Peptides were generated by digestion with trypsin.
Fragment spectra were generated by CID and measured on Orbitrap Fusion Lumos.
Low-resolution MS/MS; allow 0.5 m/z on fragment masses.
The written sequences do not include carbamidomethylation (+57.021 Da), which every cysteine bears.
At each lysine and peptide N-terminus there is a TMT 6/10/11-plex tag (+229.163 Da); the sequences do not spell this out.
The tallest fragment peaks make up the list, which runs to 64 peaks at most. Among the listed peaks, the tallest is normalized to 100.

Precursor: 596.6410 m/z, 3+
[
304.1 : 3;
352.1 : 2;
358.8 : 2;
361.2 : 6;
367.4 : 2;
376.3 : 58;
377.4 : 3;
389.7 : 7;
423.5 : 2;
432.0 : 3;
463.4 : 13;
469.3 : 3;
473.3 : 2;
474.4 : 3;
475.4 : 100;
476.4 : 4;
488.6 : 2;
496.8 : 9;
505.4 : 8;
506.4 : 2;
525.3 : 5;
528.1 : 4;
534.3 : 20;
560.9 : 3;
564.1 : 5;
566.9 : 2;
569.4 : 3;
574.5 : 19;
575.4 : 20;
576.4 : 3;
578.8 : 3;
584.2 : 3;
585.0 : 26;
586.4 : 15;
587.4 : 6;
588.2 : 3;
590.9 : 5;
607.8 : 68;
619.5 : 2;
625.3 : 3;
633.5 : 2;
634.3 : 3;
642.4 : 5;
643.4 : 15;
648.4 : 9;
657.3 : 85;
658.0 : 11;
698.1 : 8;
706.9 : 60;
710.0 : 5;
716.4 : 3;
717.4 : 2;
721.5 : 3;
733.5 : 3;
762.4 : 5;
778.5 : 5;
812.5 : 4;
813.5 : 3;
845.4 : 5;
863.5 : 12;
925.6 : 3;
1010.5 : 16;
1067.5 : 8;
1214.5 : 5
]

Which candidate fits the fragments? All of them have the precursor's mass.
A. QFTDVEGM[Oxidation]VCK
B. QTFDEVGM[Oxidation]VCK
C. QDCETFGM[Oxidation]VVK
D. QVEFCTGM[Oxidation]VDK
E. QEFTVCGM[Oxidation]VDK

Choice C, QDCETFGM[Oxidation]VVK.

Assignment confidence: very high
Fragment ions: {"y1 +K": 376.3, "y2 +V": 475.4, "y3 +V": 574.5, "y4 +M[Oxidation]": 721.5, "y5 +G": 778.5, "y5++": 389.7, "y6 +F": 925.6, "y6++": 463.4, "b2 +QD": 473.3, "b4 +CE": 762.4, "b5 +T": 863.5, "b6 +F": 1010.5, "b7 +G": 1067.5, "b7++": 534.3, "b8 +M[Oxidation]": 1214.5, "b8++": 607.8, "b9++ +V": 657.3, "b10++ +V": 706.9, "b5-H2O": 845.4, "b6-H2O++": 496.8, "b9-H2O++": 648.4, "y1 iso1": 377.4, "y2 iso1": 476.4}